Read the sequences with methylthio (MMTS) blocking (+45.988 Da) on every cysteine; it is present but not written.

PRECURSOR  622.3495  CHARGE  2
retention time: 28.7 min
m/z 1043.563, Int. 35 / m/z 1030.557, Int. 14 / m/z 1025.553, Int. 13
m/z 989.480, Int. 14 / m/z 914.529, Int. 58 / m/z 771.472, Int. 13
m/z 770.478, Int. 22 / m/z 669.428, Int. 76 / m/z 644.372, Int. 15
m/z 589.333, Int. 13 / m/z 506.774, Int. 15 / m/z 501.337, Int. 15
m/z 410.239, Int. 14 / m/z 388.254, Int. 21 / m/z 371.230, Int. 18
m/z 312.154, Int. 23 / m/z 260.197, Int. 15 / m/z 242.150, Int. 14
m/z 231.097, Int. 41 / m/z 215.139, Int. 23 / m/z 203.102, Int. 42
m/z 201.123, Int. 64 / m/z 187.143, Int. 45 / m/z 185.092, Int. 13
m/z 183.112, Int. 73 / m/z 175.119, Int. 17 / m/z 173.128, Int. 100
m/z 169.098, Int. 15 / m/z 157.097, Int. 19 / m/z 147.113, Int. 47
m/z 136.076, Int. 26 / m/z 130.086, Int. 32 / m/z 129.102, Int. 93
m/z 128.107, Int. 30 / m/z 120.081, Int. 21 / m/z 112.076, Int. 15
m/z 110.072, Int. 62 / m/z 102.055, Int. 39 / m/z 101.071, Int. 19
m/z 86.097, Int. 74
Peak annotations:
- y1 +K, 147.113
- y2 +L, 260.197
- y3 +Q, 388.254
- y4 +L, 501.337
- y6 +PA, 669.428
- y7 +T, 770.478
- y9 +GS, 914.529
- y10 +E, 1043.563
- b2 +VT, 201.123
- y1-H2O, 129.102
- y1-NH3, 130.086
- y3-NH3, 371.230
- y10-H2O, 1025.553
- b2-H2O, 183.112
- b3-H2O, 312.154
- a2, 173.128
- internal-PA, 169.098
- internal-TE-CO, 203.102
- internal-TE, 231.097
- internal-LQ, 242.150
- internal-PALQ, 410.239
- imm L/I, 86.097
- imm Q, 101.071
- imm E, 102.055
Top candidate: VTEGSTPALQLK, 0.99
PTMs: none; Monoisotopic mass: 1242.6820 Da; Error: +2.0 ppm; Explained intensity: 73%; Protein's organism: Diaphorina citri; Observed mass: 1242.684 Da

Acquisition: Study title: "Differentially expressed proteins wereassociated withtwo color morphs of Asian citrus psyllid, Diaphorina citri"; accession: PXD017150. Species of origin: Diaphorina citri. The protein sample was treated with trypsin for digestion. Tandem mass spectra were obtained on Q Exactive.